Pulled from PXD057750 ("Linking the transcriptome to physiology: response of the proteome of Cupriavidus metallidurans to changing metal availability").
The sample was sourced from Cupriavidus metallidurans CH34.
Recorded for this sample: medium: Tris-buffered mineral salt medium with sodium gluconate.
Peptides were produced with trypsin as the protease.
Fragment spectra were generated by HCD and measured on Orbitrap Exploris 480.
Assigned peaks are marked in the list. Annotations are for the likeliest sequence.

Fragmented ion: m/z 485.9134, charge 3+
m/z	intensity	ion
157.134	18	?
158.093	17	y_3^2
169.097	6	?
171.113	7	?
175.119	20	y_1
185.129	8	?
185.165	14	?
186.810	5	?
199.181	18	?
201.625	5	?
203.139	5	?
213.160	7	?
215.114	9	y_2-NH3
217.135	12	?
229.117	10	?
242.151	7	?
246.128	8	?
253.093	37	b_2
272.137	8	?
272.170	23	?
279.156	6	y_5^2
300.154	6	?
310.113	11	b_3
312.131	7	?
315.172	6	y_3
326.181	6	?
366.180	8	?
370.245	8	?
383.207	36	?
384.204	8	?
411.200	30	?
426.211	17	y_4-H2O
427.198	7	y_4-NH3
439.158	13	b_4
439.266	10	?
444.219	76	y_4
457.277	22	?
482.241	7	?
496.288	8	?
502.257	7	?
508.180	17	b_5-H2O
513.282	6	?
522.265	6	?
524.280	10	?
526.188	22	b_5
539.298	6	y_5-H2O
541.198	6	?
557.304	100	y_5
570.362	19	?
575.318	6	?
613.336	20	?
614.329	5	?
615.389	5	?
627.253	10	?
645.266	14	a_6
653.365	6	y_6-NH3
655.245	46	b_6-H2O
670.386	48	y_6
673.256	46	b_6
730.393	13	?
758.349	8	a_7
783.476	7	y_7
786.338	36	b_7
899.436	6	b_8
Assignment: DHGESFLLLET[Dehydrated]GR 0.80; else DHGESFLLLE[Dehydrated]TGR 0.05
Same sequence; the site is what is uncertain.
Observed mass: 1454.718 Da